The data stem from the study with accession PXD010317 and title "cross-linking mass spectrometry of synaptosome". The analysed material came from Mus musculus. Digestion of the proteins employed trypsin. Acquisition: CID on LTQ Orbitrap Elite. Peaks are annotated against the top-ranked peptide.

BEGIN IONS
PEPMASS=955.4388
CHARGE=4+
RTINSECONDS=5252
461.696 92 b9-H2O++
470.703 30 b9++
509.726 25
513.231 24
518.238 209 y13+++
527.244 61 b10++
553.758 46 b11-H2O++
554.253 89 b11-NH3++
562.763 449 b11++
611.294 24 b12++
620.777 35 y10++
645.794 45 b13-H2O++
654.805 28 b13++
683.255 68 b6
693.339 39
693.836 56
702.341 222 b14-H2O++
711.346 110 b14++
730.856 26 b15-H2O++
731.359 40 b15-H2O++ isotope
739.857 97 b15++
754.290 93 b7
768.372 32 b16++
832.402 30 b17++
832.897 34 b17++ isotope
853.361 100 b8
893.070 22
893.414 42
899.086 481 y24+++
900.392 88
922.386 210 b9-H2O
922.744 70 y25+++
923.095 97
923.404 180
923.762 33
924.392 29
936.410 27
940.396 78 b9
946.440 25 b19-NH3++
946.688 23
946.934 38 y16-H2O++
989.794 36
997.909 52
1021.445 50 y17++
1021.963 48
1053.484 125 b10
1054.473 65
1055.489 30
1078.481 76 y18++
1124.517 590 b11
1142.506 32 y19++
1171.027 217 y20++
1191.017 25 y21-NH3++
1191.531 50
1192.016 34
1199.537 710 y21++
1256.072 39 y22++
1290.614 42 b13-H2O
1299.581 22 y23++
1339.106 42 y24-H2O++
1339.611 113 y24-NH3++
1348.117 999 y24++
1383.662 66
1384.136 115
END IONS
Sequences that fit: {"HMNQGDAVSLAPSLGGQNMTEQQALSYQNADSYHR": 0.90}
Mods: none
Elemental formula: C158H244N50O57S2
Calculated monoisotopic mass: 3817.7173 Da
Matched intensity: 83%
Backbone bonds with an ion: 15 of 34
Protein's organism: Mus musculus
Stretches of unproven order: H1-D6, M19-Q22, Q23-L25, S26-R35